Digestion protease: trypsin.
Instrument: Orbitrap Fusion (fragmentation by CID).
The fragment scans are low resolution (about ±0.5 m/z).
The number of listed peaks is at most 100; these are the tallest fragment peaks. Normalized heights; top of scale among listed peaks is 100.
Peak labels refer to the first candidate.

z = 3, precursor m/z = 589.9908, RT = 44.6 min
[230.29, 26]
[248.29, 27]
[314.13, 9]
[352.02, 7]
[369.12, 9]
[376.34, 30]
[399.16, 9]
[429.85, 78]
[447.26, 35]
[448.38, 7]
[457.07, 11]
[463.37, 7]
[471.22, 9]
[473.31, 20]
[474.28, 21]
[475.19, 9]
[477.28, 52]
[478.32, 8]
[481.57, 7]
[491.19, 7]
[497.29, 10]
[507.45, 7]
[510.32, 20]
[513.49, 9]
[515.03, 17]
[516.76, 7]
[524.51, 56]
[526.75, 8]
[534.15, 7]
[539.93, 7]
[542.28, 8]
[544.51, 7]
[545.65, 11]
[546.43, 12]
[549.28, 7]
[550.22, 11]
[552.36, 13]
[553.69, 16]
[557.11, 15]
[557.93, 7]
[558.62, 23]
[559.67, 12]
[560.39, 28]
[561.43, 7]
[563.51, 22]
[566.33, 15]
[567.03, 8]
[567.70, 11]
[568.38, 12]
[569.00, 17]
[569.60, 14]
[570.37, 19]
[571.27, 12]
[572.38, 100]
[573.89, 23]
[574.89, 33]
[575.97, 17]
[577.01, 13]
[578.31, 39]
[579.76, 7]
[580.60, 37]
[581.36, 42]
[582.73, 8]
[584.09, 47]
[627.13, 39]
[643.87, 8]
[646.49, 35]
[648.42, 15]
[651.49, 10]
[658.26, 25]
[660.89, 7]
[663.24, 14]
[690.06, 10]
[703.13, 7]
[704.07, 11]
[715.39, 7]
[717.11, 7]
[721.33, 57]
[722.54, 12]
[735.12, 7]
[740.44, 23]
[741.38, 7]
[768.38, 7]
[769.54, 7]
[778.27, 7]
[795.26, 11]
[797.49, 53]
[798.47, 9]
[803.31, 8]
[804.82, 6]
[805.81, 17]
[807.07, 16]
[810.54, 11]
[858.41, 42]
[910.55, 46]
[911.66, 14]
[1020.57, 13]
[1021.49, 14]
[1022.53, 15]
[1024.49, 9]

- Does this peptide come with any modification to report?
  The answer is yes: a TMT 6/10/11-plex tag on the N-terminus and acetylation on K3.

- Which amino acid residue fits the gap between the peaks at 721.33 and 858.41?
  Observed difference: 137.08. Matching residue: histidine (H). Residue mass: 137.06.

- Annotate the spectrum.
  * 477.28 = y4
* 721.33 = y6
* 858.41 = y7
* 429.85 = y7++
* 515.03 = y9++
* 910.55 = b6
* 524.51 = b7++
* 646.49 = b9++
* 690.06 = b10++
* 769.54 = a5
* 740.44 = b4 or b11++
* 797.49 = b5 or b12++
* 584.09 = precursor-H2O+++
* 478.32 = y4 iso1
* 911.66 = b6 iso1

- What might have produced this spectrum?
  (tmt)-NLK(ac)LGIHEDSTNR
Certainty: 0.99
Other candidates: -